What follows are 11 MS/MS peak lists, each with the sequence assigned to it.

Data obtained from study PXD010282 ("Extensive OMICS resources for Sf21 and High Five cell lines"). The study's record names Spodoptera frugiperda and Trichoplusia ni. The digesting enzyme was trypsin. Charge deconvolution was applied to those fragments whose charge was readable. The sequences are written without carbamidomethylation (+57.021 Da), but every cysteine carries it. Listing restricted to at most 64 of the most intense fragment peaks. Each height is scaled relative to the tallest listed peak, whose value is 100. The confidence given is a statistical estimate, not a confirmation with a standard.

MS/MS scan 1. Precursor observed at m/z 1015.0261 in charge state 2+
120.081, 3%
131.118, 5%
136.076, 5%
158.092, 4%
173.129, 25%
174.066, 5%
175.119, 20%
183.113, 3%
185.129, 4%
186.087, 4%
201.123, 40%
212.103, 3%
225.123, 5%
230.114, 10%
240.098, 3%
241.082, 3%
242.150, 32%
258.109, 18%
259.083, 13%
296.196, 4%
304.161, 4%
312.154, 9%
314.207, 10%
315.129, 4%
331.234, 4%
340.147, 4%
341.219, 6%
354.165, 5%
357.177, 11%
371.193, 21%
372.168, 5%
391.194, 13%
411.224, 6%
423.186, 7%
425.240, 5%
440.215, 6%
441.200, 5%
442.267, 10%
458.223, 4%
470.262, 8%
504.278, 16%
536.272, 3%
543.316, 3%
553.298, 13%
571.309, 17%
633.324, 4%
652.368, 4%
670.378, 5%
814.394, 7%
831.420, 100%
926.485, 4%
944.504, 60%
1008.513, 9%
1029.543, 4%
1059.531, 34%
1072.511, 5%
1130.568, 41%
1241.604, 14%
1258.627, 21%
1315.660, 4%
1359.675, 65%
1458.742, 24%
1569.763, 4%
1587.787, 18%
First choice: TVLQEVTQADIPTELSER, probability 0.99
Mass error: +0.1 ppm
Neutral mass: 2028.038 Da
Peak labels: 158.092 y1-NH3; 173.129 a2; 175.119 y1; 183.113 b2-H2O; 201.123 b2; 212.103 internal TQ-H2O; 230.114 internal TQ; 240.098 internal QE-H2O; 242.150 internal LQ; 258.109 internal QE; 296.196 b3-H2O; 304.161 y2; 314.207 b3; 315.129 internal QAD; 341.219 internal VLQ; 357.177 internal QEV; 371.193 internal LQE; 391.194 y3; 425.240 b4-NH3; 442.267 b4; 458.223 internal QEVT; 470.262 internal VLQE; 504.278 y4; 543.316 a5; 553.298 b5-H2O; 571.309 b5; 633.324 y5; 652.368 b6-H2O; 670.378 b6; 814.394 y7-NH3; 831.420 y7; 944.504 y8; 1059.531 y9; 1130.568 y10; 1241.604 y11-NH3; 1258.627 y11; 1359.675 y12; 1458.742 y13; 1569.763 y14-H2O; 1587.787 y14

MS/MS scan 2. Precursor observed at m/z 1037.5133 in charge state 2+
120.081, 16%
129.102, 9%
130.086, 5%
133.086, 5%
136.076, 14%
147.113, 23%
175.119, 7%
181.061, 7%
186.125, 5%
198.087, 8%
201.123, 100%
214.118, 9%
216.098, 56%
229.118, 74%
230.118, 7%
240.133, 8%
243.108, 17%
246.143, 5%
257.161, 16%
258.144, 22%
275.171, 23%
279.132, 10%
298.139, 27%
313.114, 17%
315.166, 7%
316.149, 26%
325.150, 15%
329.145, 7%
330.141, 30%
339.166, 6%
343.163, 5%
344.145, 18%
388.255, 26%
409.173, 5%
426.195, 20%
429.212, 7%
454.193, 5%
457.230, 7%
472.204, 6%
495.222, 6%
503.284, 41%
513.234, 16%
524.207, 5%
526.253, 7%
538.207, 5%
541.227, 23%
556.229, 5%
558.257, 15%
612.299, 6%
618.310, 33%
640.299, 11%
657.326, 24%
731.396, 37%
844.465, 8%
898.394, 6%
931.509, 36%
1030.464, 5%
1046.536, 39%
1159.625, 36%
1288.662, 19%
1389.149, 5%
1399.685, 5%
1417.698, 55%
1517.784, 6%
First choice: DLSQNVEELDSLLDDLQK, probability 0.99
Mass error: +0.3 ppm
Neutral mass: 2073.012 Da
Peak labels: 129.102 y1-H2O; 130.086 y1-NH3; 147.113 y1; 186.125 internal NV-CO; 198.087 internal SQ-H2O; 201.123 a2; 214.118 internal NV; 216.098 internal SQ; 229.118 b2; 243.108 internal QN; 257.161 y2-H2O; 258.144 y2-NH3; 275.171 y2; 298.139 b3-H2O; 316.149 b3; 325.150 internal NVE-H2O; 330.141 internal SQN; 343.163 internal NVE; 344.145 internal LDD; 388.255 y3; 426.195 b4-H2O; 429.212 internal SQNV; 457.230 internal LLDD; 472.204 internal NVEE; 503.284 y4; 541.227 b5-NH3; 558.257 b5; 618.310 y5; 640.299 b6-NH3; 657.326 b6; 731.396 y6; 844.465 y7; 931.509 y8; 1046.536 y9; 1159.625 y10; 1288.662 y11; 1399.685 y12-H2O; 1417.698 y12

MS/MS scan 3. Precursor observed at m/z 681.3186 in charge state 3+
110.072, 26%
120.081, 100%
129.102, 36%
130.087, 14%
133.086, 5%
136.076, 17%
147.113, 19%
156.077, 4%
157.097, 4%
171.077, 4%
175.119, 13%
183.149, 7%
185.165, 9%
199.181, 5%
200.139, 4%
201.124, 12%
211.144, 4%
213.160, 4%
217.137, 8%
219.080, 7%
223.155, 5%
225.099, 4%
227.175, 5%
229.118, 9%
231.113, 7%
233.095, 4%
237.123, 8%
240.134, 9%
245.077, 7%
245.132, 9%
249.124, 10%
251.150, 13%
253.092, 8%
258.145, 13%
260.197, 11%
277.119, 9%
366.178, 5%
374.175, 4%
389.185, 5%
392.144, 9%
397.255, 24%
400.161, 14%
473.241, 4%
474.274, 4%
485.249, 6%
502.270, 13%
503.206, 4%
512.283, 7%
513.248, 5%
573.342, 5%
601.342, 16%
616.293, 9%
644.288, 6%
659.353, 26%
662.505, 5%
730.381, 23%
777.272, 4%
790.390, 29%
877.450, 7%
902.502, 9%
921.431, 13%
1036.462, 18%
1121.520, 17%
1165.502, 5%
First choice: KEMIVEFEDMMFDHLK, probability 0.99
Mass error: -0.9 ppm
Neutral mass: 2040.934 Da
Peak labels: 110.072 immonium H; 120.081 immonium F; 129.102 y1-H2O; 130.087 y1-NH3; 147.113 y1; 185.165 internal IV-CO; 201.124 internal VE-CO; 213.160 internal IV; 217.137 internal MI-CO; 223.155 internal HL-CO; 225.099 internal DH-CO; 229.118 internal VE; 240.134 b2-H2O; 245.077 internal ED; 245.132 internal MI; 249.124 internal EF-CO; 251.150 internal HL; 253.092 internal DH; 258.145 b2; 260.197 y2; 277.119 internal EF; 366.178 internal DHL; 374.175 internal EMI; 389.185 b3; 392.144 internal FED; 397.255 y3; 400.161 internal FDH; 473.241 internal EMIV; 474.274 a4; 485.249 b4-NH3; 502.270 b4; 512.283 y4; 513.248 internal FDHL; 573.342 a5; 601.342 b5; 659.353 y5; 730.381 b6; 790.390 y6; 877.450 b7; 921.431 y7; 1036.462 y8; 1121.520 b9; 1165.502 y9

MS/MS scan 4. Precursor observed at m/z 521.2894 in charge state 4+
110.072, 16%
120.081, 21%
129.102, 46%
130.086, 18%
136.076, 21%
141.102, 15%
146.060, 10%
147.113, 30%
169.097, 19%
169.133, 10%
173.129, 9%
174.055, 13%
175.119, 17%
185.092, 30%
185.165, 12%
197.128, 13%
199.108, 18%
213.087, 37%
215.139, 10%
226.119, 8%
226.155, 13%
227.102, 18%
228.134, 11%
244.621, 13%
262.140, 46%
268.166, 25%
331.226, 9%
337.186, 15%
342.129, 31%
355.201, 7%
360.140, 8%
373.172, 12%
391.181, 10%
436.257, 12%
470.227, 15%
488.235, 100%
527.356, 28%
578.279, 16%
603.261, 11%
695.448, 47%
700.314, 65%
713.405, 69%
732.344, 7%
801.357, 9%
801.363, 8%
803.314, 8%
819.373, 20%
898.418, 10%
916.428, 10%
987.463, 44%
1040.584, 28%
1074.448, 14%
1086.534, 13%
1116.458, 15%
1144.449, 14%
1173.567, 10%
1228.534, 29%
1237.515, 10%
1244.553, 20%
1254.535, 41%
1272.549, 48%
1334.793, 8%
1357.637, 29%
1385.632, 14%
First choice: SPSHHSVSPAVSITPAPVAIK, probability 0.99
Mass error: +0.7 ppm
Neutral mass: 2081.128 Da
Peak labels: 110.072 immonium H; 129.102 y1-H2O; 130.086 y1-NH3; 147.113 y1; 185.092 b2; 268.166 internal PAV; 355.201 internal VSPA; 436.257 internal PAPVA; 527.356 y5; 578.279 b12-H2O^2; 695.448 y7; 732.344 b7; 801.363 b8-H2O; 819.373 b8; 898.418 b9-H2O; 916.428 b9; 987.463 b10; 1086.534 b11; 1173.567 b12

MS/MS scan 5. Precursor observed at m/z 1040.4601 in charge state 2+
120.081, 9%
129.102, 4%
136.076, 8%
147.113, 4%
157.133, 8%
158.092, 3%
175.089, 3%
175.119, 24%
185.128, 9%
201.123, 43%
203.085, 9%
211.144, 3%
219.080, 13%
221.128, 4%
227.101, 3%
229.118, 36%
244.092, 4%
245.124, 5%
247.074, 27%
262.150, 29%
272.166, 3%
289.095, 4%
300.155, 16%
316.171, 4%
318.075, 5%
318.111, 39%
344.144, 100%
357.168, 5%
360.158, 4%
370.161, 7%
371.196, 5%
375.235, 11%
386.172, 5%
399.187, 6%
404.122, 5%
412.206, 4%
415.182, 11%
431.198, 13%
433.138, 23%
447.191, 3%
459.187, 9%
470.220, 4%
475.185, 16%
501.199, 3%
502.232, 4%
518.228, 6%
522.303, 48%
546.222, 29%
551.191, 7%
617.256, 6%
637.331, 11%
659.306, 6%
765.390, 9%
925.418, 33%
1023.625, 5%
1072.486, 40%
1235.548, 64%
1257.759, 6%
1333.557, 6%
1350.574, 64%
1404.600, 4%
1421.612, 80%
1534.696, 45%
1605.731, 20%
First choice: DIDMALADYFCQDFISR, probability 0.99
Mass error: -1.0 ppm
Neutral mass: 2078.906 Da
Peak labels: 120.081 immonium F; 136.076 immonium Y; 157.133 internal AL-CO; 158.092 y1-NH3; 175.089 internal MA-CO; 175.119 y1; 185.128 internal AL; 201.123 a2; 203.085 internal MA; 219.080 internal DM-CO; 229.118 b2; 244.092 internal QD; 245.124 y2-NH3; 247.074 internal DM; 262.150 y2; 289.095 internal CQ; 300.155 internal LAD; 318.111 internal DMA; 344.144 b3; 360.158 internal IDM; 375.235 y3; 404.122 internal CQD; 431.198 internal IDMA; 447.191 a4; 475.185 b4; 518.228 a5; 522.303 y4; 546.222 b5; 551.191 internal FCQD; 637.331 y5; 659.306 b6; 765.390 y6; 925.418 y7; 1072.486 y8; 1235.548 y9; 1333.557 y10-NH3; 1350.574 y10; 1421.612 y11; 1534.696 y12; 1605.731 y13

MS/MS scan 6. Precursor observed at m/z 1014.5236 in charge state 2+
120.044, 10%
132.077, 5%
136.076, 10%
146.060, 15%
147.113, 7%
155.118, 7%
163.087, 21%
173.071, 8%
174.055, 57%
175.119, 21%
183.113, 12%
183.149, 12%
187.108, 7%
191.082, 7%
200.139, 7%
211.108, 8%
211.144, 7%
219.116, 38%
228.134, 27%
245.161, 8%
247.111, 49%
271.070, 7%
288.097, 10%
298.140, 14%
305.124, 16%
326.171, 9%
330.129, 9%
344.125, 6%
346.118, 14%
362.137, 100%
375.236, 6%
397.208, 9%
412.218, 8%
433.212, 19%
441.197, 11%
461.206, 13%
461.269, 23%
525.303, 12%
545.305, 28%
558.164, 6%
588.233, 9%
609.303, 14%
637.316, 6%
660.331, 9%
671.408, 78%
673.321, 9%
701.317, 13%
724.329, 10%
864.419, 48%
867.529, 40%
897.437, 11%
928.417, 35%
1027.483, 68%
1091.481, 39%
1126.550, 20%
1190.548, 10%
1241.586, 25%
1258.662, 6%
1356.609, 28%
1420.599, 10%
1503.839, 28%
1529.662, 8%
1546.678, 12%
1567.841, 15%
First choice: M[Oxidation]VDVPLDDM[Oxidation]LPVPLSNIK, probability 0.90
Mass error: +0.4 ppm
Neutral mass: 2027.033 Da
Peak labels: 147.113 y1; 183.113 b2-CH4SO; 219.116 a2; 247.111 b2; 298.140 b3-CH4SO; 326.171 internal PLD; 344.125 b3-H2O; 362.137 b3; 397.208 b4-CH4SO; 412.218 internal PLSN; 433.212 a4; 441.197 internal PLDD; 461.206 b4; 461.269 y4; 525.303 internal PLSNI; 588.233 internal PLDDM[Oxidation]; 671.408 y6; 701.317 internal PLDDM[Oxidation]L; 867.529 y8; 1503.839 y14-CH4SO; 1567.841 y14

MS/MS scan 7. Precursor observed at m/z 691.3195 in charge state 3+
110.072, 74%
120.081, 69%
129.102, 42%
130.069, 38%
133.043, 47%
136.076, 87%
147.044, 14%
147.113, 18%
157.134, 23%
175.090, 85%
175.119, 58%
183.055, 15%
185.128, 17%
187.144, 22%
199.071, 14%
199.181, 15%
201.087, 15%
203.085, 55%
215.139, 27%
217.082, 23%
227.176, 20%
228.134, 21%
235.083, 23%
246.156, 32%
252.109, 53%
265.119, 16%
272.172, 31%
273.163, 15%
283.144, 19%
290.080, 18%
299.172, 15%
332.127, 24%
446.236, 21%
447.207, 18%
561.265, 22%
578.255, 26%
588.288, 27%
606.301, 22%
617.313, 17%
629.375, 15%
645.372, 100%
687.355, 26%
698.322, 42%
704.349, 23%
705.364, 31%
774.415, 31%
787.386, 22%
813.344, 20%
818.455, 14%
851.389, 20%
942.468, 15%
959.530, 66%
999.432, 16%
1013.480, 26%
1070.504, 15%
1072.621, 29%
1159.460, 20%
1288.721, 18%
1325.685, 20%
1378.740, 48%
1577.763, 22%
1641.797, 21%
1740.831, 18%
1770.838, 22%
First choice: MAEYCESELGKEPYLPR, probability 0.99
Mass error: -1.2 ppm
Neutral mass: 2070.937 Da
Peak labels: 133.043 immonium C(cam); 136.076 immonium Y; 175.090 a2; 175.119 y1; 203.085 b2; 272.172 y2; 332.127 b3; 645.372 y5; 774.415 y6; 959.530 y8; 1072.621 y9; 1577.763 y13; 1740.831 y14

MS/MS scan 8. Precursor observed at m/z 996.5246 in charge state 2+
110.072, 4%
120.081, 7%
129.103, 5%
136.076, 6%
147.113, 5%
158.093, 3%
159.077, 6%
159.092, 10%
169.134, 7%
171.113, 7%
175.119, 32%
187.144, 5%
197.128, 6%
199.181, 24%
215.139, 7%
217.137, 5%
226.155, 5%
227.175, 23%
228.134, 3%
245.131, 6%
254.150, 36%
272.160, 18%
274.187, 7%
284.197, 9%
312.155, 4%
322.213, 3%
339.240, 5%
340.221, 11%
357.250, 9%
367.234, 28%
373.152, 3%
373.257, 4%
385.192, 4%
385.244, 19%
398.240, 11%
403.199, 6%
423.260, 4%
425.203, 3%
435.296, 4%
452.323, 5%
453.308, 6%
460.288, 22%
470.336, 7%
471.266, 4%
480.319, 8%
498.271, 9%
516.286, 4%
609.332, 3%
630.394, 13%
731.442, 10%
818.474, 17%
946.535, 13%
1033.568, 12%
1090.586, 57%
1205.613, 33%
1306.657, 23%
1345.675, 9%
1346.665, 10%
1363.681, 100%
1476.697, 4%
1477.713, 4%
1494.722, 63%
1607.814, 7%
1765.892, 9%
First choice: LLGTLMGTDGSQSTGISVVR, probability 0.99
Mass error: -0.5 ppm
Neutral mass: 1991.035 Da
Peak labels: 158.093 y1-NH3; 159.077 internal GT; 171.113 internal LG; 175.119 y1; 187.144 internal TL-CO; 197.128 internal TL-H2O; 199.181 a2; 215.139 internal TL; 217.137 internal LM-CO; 227.175 b2; 245.131 internal LM; 254.150 internal LGT-H2O; 272.160 internal LGT; 274.187 y2; 284.197 b3; 357.250 a4; 367.234 b4-H2O; 373.257 y3; 385.244 b4; 403.199 internal GTLM; 460.288 y4; 480.319 b5-H2O; 630.394 y6; 731.442 y7; 818.474 y8; 946.535 y9; 1033.568 y10; 1090.586 y11; 1205.613 y12; 1306.657 y13; 1345.675 y14-H2O; 1346.665 y14-NH3; 1363.681 y14; 1494.722 y15; 1607.814 y16; 1765.892 y18

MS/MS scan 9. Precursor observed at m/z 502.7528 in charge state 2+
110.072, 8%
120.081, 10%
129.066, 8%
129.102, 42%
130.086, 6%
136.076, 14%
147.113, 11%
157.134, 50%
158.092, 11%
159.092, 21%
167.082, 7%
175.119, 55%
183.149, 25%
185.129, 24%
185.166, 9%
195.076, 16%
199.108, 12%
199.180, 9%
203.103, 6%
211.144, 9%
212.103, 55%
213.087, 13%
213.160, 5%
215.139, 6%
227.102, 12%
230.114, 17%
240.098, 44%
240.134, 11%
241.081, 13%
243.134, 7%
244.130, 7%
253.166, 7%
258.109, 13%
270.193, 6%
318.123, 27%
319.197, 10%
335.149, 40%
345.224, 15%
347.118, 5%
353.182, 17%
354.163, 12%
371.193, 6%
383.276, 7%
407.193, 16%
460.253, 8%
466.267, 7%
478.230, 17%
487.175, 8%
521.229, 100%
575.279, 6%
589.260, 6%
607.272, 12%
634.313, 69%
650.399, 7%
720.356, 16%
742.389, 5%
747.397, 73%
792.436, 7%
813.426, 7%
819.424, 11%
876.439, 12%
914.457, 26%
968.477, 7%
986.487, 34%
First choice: QELLWCR, probability 0.99
Mass error: +0.1 ppm
Neutral mass: 1003.491 Da
Peak labels: 158.092 y1-NH3; 159.092 immonium W; 175.119 y1; 215.139 internal EL-CO; 230.114 a2; 240.098 b2-H2O; 241.081 b2-NH3; 243.134 internal EL; 258.109 b2; 318.123 y2-NH3; 335.149 y2; 347.118 internal WC; 353.182 b3-H2O; 354.163 b3-NH3; 371.193 b3; 466.267 b4-H2O; 521.229 y3; 634.313 y4; 747.397 y5; 876.439 y6

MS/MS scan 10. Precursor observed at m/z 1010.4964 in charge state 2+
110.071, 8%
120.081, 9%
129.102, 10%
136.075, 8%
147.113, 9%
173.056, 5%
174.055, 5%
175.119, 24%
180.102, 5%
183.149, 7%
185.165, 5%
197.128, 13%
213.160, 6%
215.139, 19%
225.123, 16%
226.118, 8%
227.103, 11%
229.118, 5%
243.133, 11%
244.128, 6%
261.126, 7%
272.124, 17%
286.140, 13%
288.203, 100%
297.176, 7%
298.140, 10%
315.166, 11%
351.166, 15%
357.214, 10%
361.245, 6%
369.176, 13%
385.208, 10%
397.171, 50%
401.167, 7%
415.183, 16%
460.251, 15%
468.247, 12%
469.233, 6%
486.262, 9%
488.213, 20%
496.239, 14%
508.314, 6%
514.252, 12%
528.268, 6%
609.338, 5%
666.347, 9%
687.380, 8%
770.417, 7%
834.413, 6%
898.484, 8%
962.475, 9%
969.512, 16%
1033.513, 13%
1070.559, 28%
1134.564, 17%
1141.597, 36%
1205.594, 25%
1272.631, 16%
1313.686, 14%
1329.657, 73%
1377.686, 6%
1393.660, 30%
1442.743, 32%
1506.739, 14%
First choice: ELGDVLGMATAQM[Oxidation]NIGDLR, probability 0.99
Mass error: +0.9 ppm
Neutral mass: 2018.978 Da
Peak labels: 173.056 internal GD; 175.119 y1; 185.165 internal VL-CO; 213.160 internal VL; 215.139 a2; 225.123 b2-H2O; 226.118 internal ATA-H2O; 229.118 internal DL; 243.133 b2; 244.128 internal ATA; 272.124 internal GDV; 286.140 internal LGD; 288.203 y2; 385.208 internal LGDV; 397.171 b4-H2O; 415.183 b4; 460.251 y4; 496.239 b5-H2O; 514.252 b5; 666.347 b7-H2O; 687.380 y6; 770.417 y7-CH4SO; 834.413 y7; 962.475 y8; 969.512 y9-CH4SO; 1033.513 y9; 1070.559 y10-CH4SO; 1134.564 y10; 1141.597 y11-CH4SO; 1205.594 y11; 1272.631 y12-CH4SO; 1329.657 y13-CH4SO; 1393.660 y13; 1442.743 y14-CH4SO; 1506.739 y14

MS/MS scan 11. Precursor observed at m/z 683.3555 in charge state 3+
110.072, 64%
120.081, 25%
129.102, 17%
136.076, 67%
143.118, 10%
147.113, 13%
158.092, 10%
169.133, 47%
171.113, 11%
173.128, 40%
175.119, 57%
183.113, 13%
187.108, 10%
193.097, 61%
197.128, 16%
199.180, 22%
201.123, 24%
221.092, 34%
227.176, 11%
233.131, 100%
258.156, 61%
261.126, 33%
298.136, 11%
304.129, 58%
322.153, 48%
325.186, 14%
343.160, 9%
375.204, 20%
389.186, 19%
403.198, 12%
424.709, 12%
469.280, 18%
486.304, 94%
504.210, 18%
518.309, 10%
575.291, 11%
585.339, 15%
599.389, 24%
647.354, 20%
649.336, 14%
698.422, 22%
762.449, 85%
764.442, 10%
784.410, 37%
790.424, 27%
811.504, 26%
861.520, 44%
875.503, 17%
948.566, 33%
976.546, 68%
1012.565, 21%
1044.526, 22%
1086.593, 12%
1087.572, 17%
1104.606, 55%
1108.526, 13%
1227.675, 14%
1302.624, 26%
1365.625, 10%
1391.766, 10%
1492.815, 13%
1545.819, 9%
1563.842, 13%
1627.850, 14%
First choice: GYTVATGGTEVHLILVDM[Oxidation]R, probability 0.90
Mass error: +1.9 ppm
Neutral mass: 2047.045 Da
Peak labels: 110.072 immonium H; 136.076 immonium Y; 158.092 y1-NH3; 175.119 y1; 193.097 a2; 221.092 b2; 258.156 y2-CH4SO; 304.129 b3-H2O; 322.153 y2; 403.198 b4-H2O; 575.291 b6-H2O; 585.339 y5-CH4SO; 649.336 y5; 698.422 y6-CH4SO; 811.504 y7-CH4SO; 875.503 y7; 948.566 y8-CH4SO; 1012.565 y8; 1391.766 y13-CH4SO; 1492.815 y14-CH4SO; 1563.842 y15-CH4SO; 1627.850 y15